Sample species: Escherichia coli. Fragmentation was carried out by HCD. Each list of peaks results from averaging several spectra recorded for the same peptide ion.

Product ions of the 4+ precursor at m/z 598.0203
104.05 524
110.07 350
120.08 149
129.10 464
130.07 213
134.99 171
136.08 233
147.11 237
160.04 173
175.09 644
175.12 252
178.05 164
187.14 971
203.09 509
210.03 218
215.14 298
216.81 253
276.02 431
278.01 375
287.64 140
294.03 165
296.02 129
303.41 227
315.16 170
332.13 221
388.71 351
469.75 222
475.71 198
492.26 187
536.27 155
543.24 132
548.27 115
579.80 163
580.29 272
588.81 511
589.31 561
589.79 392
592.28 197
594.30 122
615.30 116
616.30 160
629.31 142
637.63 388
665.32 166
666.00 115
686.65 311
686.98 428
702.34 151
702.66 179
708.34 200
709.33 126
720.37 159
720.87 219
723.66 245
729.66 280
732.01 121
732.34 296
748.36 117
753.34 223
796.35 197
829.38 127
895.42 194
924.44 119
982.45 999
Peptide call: MAEFGSC[+57.0215]HRNEPSGSLHGLM[+15.9949]R
Est. probability: 0.90
Elemental formula: C97H153N33O32S3 | Theoretical neutral mass: 2388.0522 Da | Explained intensity: 29% | Backbone bonds with an ion: 8 of 20 | From protein: Threonine--tRNA ligase (thrS, P0A8M3) | Protein positions: 355-375 | Stretches of unproven order: G5-C7, H8-L16, G18-M20
Peak identities:
- 175.12: y_1
- 492.26: y_4
- 629.31: y_5
- 315.16: y_5++
- 536.27: y_14+++
- 637.63: y_17+++
- 686.65: y_18+++
- 729.66: y_19+++
- 753.34: y_20+++
- 203.09: b_2
- 332.13: b_3
- 175.09: a_2
- 104.05: immonium M
- 110.07: immonium H
- 120.08: immonium F
- 686.98: y_18+++ M+1